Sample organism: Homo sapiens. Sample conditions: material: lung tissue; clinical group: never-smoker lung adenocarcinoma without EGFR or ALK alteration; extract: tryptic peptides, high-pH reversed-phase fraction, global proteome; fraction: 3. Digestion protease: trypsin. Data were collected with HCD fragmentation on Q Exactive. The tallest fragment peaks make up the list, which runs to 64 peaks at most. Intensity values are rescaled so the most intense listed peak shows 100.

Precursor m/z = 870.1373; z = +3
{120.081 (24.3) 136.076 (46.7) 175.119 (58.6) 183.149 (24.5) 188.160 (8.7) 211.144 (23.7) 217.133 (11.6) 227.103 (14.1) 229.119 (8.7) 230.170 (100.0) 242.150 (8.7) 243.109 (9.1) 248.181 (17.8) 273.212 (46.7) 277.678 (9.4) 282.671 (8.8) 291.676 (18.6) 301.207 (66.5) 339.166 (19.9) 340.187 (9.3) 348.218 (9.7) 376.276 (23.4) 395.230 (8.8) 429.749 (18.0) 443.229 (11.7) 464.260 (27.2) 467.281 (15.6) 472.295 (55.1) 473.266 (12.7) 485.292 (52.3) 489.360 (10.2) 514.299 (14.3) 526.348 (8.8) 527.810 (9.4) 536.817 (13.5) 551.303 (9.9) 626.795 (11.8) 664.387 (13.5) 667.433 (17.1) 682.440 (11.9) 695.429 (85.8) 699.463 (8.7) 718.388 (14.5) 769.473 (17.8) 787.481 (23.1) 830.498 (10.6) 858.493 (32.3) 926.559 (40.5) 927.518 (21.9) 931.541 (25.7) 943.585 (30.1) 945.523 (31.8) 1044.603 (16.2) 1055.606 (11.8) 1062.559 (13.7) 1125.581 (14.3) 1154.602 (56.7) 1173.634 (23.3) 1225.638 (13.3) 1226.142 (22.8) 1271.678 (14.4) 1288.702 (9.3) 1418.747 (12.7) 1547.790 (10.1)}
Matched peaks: immonium F = 120.081, immonium Y = 136.076, y1+ = 175.119, int(PL-CO) = 183.149, int(PL) = 211.144, int(EP) = 227.103, int(VE) = 229.119, whole tag = 230.170, a1+ = 273.212, b1+ = 301.207, int(PSPL) = 395.230, b3-H2O+ = 467.281, y8++ = 472.295, b3+ = 485.292, int(PFGVI) = 514.299, y4-NH3+ = 526.348, y9-H2O++ = 527.810, y9++ = 536.817, a5+ = 667.433, y6-NH3+ = 682.440, b5+ = 695.429, y6+ = 699.463, y12++ = 718.388, a6+ = 830.498, b6+ = 858.493, y8-NH3+ = 926.559, b7-H2O+ = 927.518, y8+ = 943.585, b7+ = 945.523, b8+ = 1044.603, y9-NH3+ = 1055.606, y18++ = 1062.559, y20++ = 1154.602, b9+ = 1173.634, y11-NH3+ = 1271.678, y11+ = 1288.702, y12-NH3+ = 1418.747, y13-NH3+ = 1547.790
Ranking:
* (+229.16)-APSPLYSVEFSEEPFGVIVRR (confidence 99%)
Theoretical neutral mass: 2607.3900 Da; Share of listed intensity explained: 73%; Bond coverage: 12 of 20; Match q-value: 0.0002; Species: Homo sapiens; Precursor neutral mass: 2607.390 Da; Residues the ladder does not order: P2-S3, P4-L5, S11-E12, P14-F15, G16-R20